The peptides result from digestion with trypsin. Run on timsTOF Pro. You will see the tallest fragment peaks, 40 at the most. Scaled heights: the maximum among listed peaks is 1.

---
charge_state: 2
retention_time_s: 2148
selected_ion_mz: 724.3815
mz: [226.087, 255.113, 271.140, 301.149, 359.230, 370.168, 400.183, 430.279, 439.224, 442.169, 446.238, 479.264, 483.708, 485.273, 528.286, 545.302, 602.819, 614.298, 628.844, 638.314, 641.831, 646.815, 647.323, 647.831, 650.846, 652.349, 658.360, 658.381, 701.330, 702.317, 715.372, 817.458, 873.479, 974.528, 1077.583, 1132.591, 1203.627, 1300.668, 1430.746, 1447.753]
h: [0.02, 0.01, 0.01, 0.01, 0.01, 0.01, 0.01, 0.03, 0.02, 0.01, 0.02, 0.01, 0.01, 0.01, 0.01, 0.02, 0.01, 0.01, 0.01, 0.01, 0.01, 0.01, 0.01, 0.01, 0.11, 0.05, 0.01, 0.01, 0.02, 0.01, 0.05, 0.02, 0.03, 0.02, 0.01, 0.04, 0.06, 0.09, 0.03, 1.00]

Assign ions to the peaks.
430.279: y4, 545.302: y5 +D, 658.381: y6 +I, 873.479: y9 +GSA, 974.528: y10 +T, 1132.591: y12 +GT, 1203.627: y13 +A, 1300.668: y14 +P, 650.846: y14²⁺, 528.286: y5-NH3, 641.831: y14-H2O²⁺, 614.298: b7-H2O, 701.330: b8-H2O, 715.372: parent-H2O²⁺, 1447.753: parent

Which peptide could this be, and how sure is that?
FPAGTTGSAIDALAR [0.99]